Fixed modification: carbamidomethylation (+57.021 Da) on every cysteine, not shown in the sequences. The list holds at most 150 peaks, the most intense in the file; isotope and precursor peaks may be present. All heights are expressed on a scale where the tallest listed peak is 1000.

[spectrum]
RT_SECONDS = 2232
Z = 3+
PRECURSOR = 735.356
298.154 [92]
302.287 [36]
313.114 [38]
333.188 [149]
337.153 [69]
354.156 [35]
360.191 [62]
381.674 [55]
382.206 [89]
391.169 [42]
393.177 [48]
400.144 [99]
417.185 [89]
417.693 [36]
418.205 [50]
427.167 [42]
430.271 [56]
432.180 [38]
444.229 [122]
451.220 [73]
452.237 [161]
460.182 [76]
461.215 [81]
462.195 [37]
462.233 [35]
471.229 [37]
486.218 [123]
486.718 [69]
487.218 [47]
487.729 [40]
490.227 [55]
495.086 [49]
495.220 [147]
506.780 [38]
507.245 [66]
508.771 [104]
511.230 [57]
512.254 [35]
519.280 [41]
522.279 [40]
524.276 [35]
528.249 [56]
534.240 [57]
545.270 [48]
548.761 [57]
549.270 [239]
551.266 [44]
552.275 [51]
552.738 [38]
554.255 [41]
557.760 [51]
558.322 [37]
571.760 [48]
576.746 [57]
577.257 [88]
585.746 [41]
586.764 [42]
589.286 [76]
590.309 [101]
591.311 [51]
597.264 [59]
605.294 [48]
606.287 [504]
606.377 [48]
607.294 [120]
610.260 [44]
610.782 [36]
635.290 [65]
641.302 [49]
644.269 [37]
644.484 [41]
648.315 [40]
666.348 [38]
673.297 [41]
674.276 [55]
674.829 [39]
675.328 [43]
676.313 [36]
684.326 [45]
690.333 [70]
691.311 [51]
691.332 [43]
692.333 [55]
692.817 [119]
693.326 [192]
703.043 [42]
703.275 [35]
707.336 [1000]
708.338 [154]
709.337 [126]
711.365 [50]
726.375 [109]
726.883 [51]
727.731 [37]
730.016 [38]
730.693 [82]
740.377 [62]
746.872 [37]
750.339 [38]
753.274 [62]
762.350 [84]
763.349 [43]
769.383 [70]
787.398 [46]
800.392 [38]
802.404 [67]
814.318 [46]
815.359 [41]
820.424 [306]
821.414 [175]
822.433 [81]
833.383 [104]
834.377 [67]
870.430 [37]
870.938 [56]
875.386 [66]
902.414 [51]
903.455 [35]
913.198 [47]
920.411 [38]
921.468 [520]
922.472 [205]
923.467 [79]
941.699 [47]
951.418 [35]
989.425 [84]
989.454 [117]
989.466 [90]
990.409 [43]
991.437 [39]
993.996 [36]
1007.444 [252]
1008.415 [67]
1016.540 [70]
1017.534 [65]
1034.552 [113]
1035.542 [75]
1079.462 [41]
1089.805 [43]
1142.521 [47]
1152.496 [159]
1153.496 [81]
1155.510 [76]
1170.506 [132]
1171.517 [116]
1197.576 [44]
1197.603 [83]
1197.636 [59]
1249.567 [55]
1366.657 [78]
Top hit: (pyro)-QSNSKYAASSYLTLTGSEWK (0.99)
PTMs: cyclisation to pyroglutamate on the N-terminus; Explained intensity: 54%; Backbone bonds with an ion: 16 of 19; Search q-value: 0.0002; Measured neutral mass: 2203.046 Da
Assigned peaks: 333.188 y2; 462.233 y3; 549.270 y4; 606.287 y5; 707.336 y6; 820.424 y7; 921.468 y8; 1034.552 y9; 1197.603 y10; 313.114 b3; 400.144 b4; 528.249 b5; 691.311 b6; 762.350 b7; 381.674 b7^2; 833.383 b8; 417.185 b8^2; 920.411 b9; 1007.444 b10; 1170.506 b11; 585.746 b11^2; 692.817 b13^2; 444.229 y3-18; 802.404 y7-18; 903.455 y8-18; 452.237 y8-18^2; 1016.540 y9-18; 508.771 y9-18^2; 590.309 y10-18^2; 673.297 b6-18; 674.276 b6-17; 337.153 b6-18^2; 815.359 b8-18; 902.414 b9-18; 989.425 b10-18; 990.409 b10-17; 495.220 b10-18^2; 1152.496 b11-18; 576.746 b11-18^2; 393.177 int. YAAS; 451.220 int. SSYL; 460.182 int. GSEW; 607.294 y5 iso1; 708.338 y6 iso1; 709.337 y6 iso2; 763.349 b7 iso1; 922.472 y8 iso1; 923.467 y8 iso2; 1153.496 b11-18 iso1; 1171.517 b11 iso1

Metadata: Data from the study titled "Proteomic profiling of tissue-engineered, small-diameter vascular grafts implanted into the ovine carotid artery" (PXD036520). organism=Ovis aries. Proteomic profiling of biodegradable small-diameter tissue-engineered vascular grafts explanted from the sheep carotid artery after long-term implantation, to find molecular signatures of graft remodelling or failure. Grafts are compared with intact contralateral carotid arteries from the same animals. Tissue homogenised in T-PER with protease inhibitors, acetone precipitation, urea, DTT/iodoacetamide, trypsin digestion, stage-tip desalting; label-free shotgun UHPLC-MS/MS on timsTOF Pro. Enzyme: trypsin. Data were collected on timsTOF Pro.